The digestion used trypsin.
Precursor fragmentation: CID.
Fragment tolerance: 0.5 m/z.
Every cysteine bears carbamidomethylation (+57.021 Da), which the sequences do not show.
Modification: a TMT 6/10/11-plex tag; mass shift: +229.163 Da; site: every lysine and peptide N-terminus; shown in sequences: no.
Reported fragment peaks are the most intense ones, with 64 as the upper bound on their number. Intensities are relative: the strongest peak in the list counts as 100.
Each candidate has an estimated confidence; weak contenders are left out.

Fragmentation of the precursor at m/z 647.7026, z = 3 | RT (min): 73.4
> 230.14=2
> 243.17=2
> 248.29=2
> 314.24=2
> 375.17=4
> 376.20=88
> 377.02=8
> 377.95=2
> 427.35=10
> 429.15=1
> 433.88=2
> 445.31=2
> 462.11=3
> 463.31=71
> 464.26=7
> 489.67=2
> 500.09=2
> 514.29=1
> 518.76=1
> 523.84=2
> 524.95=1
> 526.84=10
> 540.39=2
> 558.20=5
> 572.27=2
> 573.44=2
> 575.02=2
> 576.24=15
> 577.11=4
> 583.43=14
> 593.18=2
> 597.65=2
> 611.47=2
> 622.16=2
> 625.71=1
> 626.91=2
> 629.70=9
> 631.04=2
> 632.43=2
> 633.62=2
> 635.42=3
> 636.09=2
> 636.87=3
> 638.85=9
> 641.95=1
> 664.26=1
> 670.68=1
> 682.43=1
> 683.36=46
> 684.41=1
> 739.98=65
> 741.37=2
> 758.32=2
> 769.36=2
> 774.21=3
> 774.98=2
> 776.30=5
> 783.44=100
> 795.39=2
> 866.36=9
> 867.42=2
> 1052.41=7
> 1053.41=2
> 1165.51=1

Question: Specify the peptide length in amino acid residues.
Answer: A total of 13 residues.

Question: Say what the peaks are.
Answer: 376.20 y1, 463.31 y2, 576.24 y3, 776.30 y5, 866.36 b6, 1052.41 b7, 526.84 b7++, 1165.51 b8, 583.43 b8++, 683.36 b10++, 739.98 b11++, 783.44 b12++, 558.20 y3-H2O, 758.32 y5-H2O, 638.85 b9-H2O++, 774.21 b12-H2O++, 377.02 y1 isotope, 464.26 y2 isotope, 577.11 y3 isotope, 867.42 b6 isotope, 1053.41 b7 isotope

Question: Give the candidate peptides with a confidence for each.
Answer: {"SALYMAWLEALSK": "99%"}

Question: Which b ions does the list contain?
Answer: b6, b7, b8, b10, b11 and b12.